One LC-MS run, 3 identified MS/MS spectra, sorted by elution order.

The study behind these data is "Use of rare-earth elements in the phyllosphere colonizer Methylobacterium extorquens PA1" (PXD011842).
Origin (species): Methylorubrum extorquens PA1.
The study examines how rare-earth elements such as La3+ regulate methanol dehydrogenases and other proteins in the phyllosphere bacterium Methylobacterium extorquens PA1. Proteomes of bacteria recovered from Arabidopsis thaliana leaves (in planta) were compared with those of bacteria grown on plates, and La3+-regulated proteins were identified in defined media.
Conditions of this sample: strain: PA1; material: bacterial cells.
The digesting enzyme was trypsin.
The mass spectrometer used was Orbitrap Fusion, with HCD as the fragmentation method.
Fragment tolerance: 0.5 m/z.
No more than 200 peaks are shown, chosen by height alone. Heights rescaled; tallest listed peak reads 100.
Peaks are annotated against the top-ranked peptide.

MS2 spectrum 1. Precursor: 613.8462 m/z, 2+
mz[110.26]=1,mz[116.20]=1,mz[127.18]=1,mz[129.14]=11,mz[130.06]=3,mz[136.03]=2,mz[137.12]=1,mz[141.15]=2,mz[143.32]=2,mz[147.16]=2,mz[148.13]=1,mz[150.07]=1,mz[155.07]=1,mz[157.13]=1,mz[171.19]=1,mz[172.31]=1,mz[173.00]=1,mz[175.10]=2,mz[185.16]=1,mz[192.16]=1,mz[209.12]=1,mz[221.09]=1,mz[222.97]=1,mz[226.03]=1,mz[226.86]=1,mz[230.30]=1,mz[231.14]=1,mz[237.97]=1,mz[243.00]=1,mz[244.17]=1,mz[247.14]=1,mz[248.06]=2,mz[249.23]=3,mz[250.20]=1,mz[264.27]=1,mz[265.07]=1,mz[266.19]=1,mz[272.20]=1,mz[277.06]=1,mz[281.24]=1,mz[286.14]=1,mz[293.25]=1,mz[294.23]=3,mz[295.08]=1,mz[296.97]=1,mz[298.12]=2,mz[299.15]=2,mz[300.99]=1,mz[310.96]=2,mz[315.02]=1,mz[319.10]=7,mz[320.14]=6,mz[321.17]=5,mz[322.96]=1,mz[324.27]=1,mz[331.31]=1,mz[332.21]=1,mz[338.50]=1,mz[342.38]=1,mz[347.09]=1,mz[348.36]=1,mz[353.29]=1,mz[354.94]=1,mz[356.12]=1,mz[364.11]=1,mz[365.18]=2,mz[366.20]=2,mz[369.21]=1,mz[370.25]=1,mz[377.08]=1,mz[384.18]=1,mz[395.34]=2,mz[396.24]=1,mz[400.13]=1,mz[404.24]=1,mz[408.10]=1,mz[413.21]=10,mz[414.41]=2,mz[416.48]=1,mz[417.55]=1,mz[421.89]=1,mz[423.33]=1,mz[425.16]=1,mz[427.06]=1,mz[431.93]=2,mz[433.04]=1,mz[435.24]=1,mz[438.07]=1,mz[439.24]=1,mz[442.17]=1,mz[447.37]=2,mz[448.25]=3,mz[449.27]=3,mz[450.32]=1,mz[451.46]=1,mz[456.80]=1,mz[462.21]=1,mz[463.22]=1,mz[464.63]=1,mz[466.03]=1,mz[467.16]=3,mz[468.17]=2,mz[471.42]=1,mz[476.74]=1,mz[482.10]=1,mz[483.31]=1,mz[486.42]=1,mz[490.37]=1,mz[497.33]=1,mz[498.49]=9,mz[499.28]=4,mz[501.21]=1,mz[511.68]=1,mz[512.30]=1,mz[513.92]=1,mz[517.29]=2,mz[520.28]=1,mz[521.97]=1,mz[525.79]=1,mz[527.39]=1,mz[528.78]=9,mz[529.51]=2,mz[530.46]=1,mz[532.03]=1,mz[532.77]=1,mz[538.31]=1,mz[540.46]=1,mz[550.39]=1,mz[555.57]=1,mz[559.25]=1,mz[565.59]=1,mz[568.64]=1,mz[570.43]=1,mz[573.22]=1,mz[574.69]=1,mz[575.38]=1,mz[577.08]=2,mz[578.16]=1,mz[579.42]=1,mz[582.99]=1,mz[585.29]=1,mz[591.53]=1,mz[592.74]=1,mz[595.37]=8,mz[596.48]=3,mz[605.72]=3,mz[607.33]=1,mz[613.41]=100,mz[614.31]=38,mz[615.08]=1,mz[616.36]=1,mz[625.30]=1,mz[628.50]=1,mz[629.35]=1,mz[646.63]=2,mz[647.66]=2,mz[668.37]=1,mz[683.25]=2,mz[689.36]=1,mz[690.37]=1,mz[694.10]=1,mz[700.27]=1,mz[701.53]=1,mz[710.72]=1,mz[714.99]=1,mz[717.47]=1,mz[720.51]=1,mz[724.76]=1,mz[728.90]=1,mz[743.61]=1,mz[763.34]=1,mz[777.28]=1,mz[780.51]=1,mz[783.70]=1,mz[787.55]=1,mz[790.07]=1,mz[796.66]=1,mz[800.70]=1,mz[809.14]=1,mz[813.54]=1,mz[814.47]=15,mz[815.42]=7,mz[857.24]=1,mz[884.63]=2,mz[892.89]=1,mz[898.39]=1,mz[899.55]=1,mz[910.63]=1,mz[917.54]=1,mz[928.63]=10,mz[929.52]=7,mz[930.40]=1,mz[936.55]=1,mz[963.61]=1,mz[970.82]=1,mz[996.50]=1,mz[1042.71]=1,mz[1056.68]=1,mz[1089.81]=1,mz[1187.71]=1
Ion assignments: y1 = 175.10, y4 = 404.24, y5 = 517.29, y7 = 717.47, y8 = 814.47, y9 = 928.63, y10 = 1056.68, y10^2 = 528.78, b2 = 171.19, b4 = 413.21, b3-H2O = 281.24, b4-H2O = 395.34, a2 = 143.32, y8 13C = 815.42, y9 13C = 929.52
Interpretation: AVKNPAEIAGTR [0.99]
Share of listed intensity explained: 16%; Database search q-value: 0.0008; Neutral mass: 1225.678 Da

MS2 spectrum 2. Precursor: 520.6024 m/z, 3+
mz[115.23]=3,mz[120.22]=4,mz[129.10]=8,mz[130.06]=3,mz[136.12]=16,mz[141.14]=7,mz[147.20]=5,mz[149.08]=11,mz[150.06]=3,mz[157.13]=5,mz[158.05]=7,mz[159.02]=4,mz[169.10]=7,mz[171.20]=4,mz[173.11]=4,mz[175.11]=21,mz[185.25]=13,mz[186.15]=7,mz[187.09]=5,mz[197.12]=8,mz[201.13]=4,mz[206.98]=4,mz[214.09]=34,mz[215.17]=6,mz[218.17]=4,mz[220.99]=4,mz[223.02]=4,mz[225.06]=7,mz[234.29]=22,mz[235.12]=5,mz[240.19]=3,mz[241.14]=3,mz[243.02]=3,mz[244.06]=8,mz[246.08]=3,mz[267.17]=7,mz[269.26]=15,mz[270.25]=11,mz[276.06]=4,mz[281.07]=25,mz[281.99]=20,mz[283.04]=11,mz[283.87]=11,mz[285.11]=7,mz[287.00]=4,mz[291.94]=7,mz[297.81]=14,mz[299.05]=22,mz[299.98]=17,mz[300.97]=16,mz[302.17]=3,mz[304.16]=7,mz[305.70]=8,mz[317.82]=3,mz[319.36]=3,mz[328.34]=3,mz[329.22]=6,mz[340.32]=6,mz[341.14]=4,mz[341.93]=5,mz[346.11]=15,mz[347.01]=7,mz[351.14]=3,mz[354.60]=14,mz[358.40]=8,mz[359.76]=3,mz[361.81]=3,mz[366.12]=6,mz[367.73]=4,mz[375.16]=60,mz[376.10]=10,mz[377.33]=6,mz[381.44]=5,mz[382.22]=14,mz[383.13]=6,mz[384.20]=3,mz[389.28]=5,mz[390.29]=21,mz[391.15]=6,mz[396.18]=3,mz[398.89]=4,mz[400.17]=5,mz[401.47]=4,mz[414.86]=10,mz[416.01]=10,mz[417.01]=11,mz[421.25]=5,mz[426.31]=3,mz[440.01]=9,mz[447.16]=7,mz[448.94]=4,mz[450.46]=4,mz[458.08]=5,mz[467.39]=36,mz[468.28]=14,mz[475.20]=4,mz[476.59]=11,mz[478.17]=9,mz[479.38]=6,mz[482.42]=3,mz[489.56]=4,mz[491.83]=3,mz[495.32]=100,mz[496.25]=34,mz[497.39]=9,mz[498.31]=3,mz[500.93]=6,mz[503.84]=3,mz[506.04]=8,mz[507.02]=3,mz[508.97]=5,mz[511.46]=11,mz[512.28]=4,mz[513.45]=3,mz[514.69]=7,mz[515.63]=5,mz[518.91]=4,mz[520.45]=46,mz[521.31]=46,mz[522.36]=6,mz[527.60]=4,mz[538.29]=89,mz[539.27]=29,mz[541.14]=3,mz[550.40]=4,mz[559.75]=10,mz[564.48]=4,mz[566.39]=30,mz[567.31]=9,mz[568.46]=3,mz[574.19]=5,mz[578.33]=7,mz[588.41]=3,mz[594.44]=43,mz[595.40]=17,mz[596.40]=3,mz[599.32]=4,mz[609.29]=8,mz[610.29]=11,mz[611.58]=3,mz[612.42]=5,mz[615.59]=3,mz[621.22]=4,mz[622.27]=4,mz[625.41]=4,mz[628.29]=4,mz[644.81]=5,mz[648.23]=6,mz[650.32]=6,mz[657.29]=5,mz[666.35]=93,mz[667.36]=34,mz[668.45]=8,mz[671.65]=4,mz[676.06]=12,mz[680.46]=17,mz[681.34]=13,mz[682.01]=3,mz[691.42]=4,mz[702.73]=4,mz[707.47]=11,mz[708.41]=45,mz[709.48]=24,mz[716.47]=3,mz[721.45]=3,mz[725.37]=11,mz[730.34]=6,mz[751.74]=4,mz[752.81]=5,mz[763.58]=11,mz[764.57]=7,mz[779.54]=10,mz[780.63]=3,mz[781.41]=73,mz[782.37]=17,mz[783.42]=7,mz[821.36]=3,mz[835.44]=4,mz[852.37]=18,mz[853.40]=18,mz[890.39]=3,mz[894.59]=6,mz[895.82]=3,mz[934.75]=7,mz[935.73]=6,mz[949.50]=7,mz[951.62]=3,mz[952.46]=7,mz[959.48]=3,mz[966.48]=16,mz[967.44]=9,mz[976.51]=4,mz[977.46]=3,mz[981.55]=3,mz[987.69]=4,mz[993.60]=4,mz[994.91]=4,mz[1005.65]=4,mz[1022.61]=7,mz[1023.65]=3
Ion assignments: y1 = 175.11, y4 = 566.39, y4^2 = 283.87, y7 = 852.37, y9 = 966.48, b4 = 495.32, b5 = 594.44, b5^2 = 297.81, b7 = 708.41, b11^3 = 375.16, a4 = 467.39, b4 13C = 496.25, y4 13C = 567.31, b5 13C = 595.40, b7 13C = 709.48, y9 13C = 967.44
Interpretation: KRLPVGGGNDEFDR [0.98]
Share of listed intensity explained: 23%; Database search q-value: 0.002; Protein's organism: Methylorubrum extorquens; Neutral mass: 1558.785 Da

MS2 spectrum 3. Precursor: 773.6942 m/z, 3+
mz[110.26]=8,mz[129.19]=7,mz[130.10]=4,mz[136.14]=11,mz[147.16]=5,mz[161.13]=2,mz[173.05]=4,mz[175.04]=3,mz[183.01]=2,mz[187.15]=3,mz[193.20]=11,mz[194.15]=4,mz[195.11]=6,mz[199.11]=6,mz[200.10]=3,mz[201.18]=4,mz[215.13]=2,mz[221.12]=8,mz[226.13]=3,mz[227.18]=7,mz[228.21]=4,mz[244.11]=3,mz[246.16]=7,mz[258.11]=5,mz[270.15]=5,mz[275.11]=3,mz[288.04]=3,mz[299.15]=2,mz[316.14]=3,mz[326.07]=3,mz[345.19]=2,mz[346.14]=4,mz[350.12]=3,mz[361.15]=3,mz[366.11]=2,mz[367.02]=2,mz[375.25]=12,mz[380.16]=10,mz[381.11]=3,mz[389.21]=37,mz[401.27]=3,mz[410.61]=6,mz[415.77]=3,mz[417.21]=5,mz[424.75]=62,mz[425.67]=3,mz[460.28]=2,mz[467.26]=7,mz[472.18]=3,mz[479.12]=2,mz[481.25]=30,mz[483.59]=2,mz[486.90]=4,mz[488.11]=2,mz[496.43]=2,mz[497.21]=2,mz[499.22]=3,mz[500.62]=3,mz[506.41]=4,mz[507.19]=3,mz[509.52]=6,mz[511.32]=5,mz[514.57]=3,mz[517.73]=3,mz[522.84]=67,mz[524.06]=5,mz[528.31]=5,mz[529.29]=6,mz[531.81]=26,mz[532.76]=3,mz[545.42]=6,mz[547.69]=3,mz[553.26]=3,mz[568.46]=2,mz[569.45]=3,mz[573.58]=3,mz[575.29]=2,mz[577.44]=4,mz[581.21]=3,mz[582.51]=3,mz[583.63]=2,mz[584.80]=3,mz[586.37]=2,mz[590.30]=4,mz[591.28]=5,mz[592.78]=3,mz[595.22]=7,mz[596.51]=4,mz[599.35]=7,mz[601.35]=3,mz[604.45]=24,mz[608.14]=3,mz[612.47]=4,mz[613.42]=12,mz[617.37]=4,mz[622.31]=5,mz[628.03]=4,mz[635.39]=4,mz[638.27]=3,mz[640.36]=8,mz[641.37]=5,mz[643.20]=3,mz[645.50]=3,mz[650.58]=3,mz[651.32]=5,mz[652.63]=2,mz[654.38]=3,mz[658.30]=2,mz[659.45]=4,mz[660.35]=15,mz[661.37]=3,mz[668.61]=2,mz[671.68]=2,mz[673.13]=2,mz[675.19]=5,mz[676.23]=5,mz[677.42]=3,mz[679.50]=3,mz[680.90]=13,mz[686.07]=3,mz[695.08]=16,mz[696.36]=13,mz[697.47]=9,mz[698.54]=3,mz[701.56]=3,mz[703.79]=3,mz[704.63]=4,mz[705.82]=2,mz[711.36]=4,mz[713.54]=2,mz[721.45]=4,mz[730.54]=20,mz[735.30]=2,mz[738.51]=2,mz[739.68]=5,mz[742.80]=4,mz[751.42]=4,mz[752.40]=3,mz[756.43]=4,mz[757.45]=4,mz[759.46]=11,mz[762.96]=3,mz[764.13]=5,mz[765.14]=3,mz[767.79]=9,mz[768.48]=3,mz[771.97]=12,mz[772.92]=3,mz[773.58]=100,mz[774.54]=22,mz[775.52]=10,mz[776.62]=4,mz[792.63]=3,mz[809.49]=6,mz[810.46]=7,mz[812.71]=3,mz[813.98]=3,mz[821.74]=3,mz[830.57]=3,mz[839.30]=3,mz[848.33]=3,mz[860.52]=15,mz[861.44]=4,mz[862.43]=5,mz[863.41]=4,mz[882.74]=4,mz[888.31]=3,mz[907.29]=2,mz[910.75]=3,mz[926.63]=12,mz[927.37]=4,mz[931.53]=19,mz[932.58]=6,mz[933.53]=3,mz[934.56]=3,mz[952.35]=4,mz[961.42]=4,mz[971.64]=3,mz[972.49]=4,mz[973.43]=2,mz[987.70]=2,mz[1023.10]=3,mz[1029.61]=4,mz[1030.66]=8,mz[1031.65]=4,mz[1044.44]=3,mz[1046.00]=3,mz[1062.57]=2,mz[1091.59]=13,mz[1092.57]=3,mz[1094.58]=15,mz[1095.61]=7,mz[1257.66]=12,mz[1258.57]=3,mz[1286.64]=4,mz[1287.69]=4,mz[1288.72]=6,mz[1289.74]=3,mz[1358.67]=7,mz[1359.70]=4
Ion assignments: y1 = 147.16, y4 = 417.21, y5 = 545.42, y6 = 660.35, y7 = 759.46, y8 = 860.52, y9 = 931.53, y10 = 1094.58, y11 = 1257.66, y12 = 1358.67, y21^2 = 1091.59, b2 = 195.11, b6 = 553.26, b7 = 640.36, b8^2 = 389.21, b9 = 848.33, b9^2 = 424.75, b10 = 961.42, b10^2 = 481.25, b11 = 1062.57, b11^2 = 531.81, b13^2 = 695.08, b14^2 = 730.54, y1-H2O = 129.19, b11-H2O^2 = 522.84, b12-H2O^2 = 604.45, y7^2 or b8-H2O^2 = 380.16, b12^2 or y17^3 = 613.42, parent-H2O^3 = 767.79, imm. Y = 136.14, y6 13C = 661.37, y8 13C = 861.44, y9 13C = 932.58, y10 13C = 1095.61, y11 13C = 1258.57, y12 13C = 1359.70
Interpretation: HGDDGASHALTYYATVDQAAQK [0.99]
Share of listed intensity explained: 40%; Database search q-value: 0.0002; Neutral mass: 2318.061 Da